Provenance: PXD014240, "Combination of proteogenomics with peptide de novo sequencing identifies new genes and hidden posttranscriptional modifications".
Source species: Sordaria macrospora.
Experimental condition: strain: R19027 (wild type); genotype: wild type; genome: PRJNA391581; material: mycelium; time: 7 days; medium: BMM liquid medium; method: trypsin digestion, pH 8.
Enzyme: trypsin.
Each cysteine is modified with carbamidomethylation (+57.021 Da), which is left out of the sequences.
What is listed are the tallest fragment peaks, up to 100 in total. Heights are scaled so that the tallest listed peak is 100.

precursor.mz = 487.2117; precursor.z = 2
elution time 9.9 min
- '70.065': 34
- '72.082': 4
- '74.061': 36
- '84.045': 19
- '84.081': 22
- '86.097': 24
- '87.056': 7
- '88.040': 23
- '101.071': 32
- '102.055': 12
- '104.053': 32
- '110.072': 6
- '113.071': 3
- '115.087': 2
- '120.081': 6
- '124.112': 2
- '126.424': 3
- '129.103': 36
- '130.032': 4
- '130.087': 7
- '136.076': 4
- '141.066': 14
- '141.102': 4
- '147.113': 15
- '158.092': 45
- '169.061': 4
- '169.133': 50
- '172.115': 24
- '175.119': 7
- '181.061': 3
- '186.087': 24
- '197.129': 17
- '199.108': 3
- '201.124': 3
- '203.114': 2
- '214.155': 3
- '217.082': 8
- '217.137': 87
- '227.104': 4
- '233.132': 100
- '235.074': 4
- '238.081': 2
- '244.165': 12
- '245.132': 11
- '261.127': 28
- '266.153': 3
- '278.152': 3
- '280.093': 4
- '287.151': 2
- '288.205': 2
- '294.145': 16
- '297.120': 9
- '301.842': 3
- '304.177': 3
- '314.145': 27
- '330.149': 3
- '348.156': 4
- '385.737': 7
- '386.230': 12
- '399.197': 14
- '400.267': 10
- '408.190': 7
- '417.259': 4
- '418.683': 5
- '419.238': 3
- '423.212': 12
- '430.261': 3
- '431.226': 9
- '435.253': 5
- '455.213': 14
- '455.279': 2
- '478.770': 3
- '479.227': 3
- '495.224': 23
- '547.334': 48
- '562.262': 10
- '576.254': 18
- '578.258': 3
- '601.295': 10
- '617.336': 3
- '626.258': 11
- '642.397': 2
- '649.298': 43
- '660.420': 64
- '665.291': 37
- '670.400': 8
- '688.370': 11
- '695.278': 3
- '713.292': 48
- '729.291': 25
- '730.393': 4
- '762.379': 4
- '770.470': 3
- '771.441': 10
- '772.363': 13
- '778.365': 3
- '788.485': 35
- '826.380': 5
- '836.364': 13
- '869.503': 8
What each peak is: 147.113 [y1 +K], 294.145 [y2 +M[Oxidation]], 408.190 [y3 +N], 495.224 [y4 +S], 626.258 [y5 +M], 713.292 [y6 +S], 826.380 [y7 +L], 261.127 [b2 +M[Oxidation]L], 348.156 [b3 +S], 129.103 [y1-H2O], 130.087 [y1-NH3], 431.226 [y4-CH4SO], 562.262 [y5-CH4SO], 649.298 [y6-CH4SO], 695.278 [y6-H2O], 762.379 [y7-CH4SO], 197.129 [b2-CH4SO], 330.149 [b3-H2O], 233.132 [a2], 455.213 [parent-CH4SO++], 84.081 [immonium K-NH3], 86.097 [immonium L/I], 87.056 [immonium N], 104.053 [immonium M]
Call: M[Oxidation]LSMSNM[Oxidation]K
Probability correct: 98%
Other candidates: none in contention
Elemental formula: C37H68N10O14S3
Calculated mass: 972.4079 Da
Bond coverage: 7 of 7
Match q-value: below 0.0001
Source protein: GTP cyclohydrolase II (SMACR_07018, A0A8S8ZCW7)
Location: 457-464
Protein's organism: Sordaria macrospora
Precursor neutral mass: 972.409 Da